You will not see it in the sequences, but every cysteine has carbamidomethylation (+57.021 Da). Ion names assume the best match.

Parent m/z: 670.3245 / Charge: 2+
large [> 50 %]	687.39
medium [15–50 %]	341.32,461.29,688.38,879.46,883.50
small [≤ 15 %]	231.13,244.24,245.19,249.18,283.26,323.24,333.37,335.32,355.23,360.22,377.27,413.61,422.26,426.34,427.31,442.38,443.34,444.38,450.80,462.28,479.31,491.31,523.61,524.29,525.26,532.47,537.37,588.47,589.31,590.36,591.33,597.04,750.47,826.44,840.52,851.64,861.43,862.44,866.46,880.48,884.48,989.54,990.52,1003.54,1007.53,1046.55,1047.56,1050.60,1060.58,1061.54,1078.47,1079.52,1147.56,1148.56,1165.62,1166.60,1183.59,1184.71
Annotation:
244.24,y2-H2O
249.18,a2
333.37,y3
443.34,y4-H2O
461.29,y4
462.28,y4 iso1
479.31,b4-H2O
687.39,y6
688.38,y6 iso1
750.47,b6
826.44,y7-NH3
861.43,b7-H2O
879.46,b7
880.48,b7 iso1
883.50,y8-NH3
884.48,y8-NH3 iso1
989.54,b8-H2O
1007.53,b8
1046.55,y9-NH3
1047.56,y9-NH3 iso1
1060.58,b9-H2O
1078.47,b9
1079.52,b9 iso1
1147.56,b10-H2O
1165.62,b10
1166.60,b10 iso1
Plausible peptides:
1. EFYGRPEQASR (0.99)
Mods: none
Formula: C58H86N18O19
Error: +2.1 ppm
Cleavages seen: 6 of 10
Source protein: Trigger factor (tig, Q6MH01)
Species: Bdellovibrio bacteriovorus
Measured neutral mass: 1338.634 Da
Order not fixed by the main ion series: E1-R5

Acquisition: The sample: organism: Bdellovibrio bacteriovorus; material: cells; extract: sucrose gradient top fraction (soluble cytosolic proteins); method: LTQ Orbitrap Velos, CID, 120 min stepped gradient. Digested with trypsin. Spectra were acquired by CID fragmentation. Fragment m/z values are accurate only to about 0.5.